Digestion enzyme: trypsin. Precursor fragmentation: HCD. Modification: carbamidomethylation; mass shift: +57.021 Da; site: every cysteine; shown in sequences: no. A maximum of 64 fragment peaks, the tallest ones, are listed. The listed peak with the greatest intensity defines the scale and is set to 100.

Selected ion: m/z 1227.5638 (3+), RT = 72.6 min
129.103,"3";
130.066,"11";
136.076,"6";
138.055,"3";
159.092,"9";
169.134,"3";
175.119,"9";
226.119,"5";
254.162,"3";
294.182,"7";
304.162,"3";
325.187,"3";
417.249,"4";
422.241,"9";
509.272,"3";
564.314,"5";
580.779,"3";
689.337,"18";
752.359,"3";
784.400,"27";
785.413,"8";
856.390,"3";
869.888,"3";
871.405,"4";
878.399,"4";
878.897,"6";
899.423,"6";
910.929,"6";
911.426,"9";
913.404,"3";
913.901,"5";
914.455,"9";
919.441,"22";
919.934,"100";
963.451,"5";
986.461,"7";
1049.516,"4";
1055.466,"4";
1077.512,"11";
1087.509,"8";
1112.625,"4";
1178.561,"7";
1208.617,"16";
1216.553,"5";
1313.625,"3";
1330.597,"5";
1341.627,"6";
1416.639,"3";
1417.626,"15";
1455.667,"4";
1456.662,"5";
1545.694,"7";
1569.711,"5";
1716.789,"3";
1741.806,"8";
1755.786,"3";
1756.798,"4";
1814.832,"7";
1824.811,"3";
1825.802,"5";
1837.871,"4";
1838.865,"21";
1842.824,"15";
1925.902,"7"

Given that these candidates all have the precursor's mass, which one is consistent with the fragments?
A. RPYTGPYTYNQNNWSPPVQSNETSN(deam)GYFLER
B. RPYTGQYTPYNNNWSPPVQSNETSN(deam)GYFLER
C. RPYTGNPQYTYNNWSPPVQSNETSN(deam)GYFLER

Candidate C.

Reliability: almost certain
Ion assignments:
175.119  y1
304.162  y2
417.249  y3
564.314  y4
784.400  y6
899.423  y7
986.461  y8
1087.509  y9
1216.553  y10
1330.597  y11
1417.626  y12
1545.694  y13
1741.806  y15
871.405  y15²⁺
1838.865  y16
919.934  y16²⁺
1925.902  y17
963.451  y17²⁺
254.162  b2
689.337  b6
914.455  b8
1077.512  b9
1178.561  b10
1341.627  b11
1455.667  b12
1569.711  b13
1755.786  b14
878.399  b14²⁺
1842.824  b15
910.929  y16-H2O²⁺
911.426  y16-NH3²⁺
580.779  b10-H2O²⁺
869.888  b14-NH3²⁺
1824.811  b15-H2O
1825.802  b15-NH3
913.404  b15-NH3²⁺
1049.516  a9
1313.625  a11
1814.832  a15
226.119  int. PQ
294.182  int. PPV
325.187  int. PVQ
422.241  int. PPVQ
509.272  int. PPVQS
136.076  Y immonium
159.092  W immonium
878.897  b14²⁺ isotope
913.901  b15-NH3²⁺ isotope
1456.662  b12 isotope
1756.798  b14 isotope